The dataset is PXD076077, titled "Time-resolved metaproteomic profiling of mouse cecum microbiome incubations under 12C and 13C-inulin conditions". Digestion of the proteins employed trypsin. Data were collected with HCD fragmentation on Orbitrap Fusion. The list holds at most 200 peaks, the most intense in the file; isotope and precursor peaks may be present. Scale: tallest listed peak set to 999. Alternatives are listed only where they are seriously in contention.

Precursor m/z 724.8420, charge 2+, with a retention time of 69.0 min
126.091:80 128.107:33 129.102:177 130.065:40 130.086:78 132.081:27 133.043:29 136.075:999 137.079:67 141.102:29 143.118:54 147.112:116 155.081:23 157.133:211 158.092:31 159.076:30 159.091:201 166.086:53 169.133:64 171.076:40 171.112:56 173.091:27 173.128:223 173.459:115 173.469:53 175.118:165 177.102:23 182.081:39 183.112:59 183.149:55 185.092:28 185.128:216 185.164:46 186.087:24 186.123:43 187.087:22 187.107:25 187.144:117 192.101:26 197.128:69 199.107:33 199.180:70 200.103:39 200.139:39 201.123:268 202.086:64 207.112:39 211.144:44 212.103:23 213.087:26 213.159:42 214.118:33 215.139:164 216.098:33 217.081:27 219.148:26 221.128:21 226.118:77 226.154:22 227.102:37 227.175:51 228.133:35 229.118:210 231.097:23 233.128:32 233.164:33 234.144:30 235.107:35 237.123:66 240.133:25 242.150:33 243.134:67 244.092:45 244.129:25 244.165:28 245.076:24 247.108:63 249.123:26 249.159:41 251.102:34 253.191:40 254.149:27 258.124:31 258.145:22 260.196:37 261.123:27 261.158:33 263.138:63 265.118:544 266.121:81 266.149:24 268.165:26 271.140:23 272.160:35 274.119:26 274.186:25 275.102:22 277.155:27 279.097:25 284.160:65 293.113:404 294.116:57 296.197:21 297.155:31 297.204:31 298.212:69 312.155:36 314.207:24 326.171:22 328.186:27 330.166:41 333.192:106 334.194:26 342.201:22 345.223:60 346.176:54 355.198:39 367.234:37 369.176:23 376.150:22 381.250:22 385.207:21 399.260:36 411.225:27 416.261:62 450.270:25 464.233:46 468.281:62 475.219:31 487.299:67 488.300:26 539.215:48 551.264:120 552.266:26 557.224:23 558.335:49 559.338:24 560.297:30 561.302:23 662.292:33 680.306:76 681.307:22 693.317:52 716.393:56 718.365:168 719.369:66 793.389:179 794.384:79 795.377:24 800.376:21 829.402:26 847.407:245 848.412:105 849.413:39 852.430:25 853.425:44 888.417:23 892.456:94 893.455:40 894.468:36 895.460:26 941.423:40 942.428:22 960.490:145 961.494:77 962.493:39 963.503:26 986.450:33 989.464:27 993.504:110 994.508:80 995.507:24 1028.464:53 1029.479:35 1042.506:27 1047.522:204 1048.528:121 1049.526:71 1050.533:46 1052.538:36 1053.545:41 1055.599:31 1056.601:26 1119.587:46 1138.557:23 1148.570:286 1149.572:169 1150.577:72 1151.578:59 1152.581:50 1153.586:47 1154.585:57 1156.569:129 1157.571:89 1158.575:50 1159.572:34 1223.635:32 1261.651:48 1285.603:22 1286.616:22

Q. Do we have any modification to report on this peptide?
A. No, none.

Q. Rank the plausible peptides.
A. YEYTVLESMWK
Probability correct: 99%

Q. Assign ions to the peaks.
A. 129.102: y1-H2O, 130.086: y1-NH3, 136.075: immonium Y, 137.079: immonium Y M+1, 147.112: y1, 159.091: immonium W, 265.118: a2, 266.121: a2 M+1, 275.102: b2-H2O, 293.113: b2, 294.116: b2 M+1, 296.197: internal TVL-H2O, 312.155: internal LES-H2O, 314.207: internal TVL, 330.166: internal LES, 333.192: y2, 334.194: y2 M+1, 342.201: internal VLE, 464.233: y3, 539.215: b4-H2O, 551.264: y4, 552.266: y4 M+1, 557.224: b4, 662.292: y5-H2O, 680.306: y5, 681.307: y5 M+1, 793.389: y6, 892.456: y7, 893.455: y7 M+1, 993.504: y8, 994.508: y8 M+1, 995.507: y8 M+2, 1138.557: y9-H2O, 1156.569: y9, 1157.571: y9 M+1, 1158.575: y9 M+2, 1159.572: y9 M+3, 1285.603: y10, 1286.616: y10 M+1

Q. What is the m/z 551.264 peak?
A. Peak m/z 551.264 -> y4: the last 4 residues (SMWK), charge 1+.

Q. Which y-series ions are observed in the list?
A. y1, y2, y3, y4, y5, y6, y7, y8, y9 and y10.

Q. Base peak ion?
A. m/z: 136.075 | Ion: immonium Y | Description: the immonium ion of tyrosine

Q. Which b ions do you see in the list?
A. b2 and b4.